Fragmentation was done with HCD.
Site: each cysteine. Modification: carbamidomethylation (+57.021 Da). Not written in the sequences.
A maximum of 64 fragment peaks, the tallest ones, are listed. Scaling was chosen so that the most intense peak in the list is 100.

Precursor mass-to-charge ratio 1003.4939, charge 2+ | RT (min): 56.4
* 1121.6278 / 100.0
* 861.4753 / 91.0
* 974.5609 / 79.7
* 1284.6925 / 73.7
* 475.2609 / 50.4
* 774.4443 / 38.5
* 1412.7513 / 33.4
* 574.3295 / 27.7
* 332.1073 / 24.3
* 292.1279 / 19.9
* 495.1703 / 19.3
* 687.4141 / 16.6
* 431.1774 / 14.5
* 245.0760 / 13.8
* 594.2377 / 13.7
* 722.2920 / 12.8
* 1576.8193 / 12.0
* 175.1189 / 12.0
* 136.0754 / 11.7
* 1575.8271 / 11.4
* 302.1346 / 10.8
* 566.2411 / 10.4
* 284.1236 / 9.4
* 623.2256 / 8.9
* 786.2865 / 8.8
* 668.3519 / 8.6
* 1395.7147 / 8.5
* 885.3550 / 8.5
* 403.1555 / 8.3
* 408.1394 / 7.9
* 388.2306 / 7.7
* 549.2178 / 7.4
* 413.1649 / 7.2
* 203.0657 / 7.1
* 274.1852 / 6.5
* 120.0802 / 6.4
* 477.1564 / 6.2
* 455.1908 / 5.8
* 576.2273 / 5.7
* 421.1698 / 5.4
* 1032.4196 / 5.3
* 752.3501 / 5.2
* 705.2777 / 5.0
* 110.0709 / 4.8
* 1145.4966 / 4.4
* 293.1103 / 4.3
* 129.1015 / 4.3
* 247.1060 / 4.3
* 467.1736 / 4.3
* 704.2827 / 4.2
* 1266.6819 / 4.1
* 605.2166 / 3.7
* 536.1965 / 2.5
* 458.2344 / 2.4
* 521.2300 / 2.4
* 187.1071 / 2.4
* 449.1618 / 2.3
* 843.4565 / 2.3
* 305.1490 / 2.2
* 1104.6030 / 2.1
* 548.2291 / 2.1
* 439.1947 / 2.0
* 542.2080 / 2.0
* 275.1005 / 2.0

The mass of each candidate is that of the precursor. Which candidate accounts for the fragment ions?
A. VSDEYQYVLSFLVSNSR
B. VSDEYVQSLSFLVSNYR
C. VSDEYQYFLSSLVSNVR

Answer: C
Count the b and y ions that match: 11 for A, 7 for B and 20 for C.

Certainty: 99%
Annotated peaks: immonium F 120.0802; immonium Y 136.0754; y1 175.1189; b2 187.1071; int(SD) 203.0657; int(DE) 245.0760; y2 274.1852; int(EY-H2O) 275.1005; b3-H2O 284.1236; int(YQ) 292.1279; int(EY) 293.1103; b3 302.1346; int(SDE) 332.1073; y3 388.2306; int(DEY) 408.1394; b4-H2O 413.1649; int(EYQ) 421.1698; b4 431.1774; int(QYF) 439.1947; int(YQY) 455.1908; y4-NH3 458.2344; y4 475.2609; int(SDEY) 495.1703; int(DEYQ) 536.1965; a5 566.2411; y5 574.3295; b5-H2O 576.2273; b5 594.2377; y6 687.4141; b6-H2O 704.2827; b6-NH3 705.2777; b6 722.2920; y7 774.4443; y8-H2O 843.4565; y8 861.4753; b7 885.3550; y9 974.5609; b8 1032.4196; y10-NH3 1104.6030; y10 1121.6278; y11-H2O 1266.6819; y11 1284.6925; y12-NH3 1395.7147; y12 1412.7513; y13 1575.8271; y13 M+1 1576.8193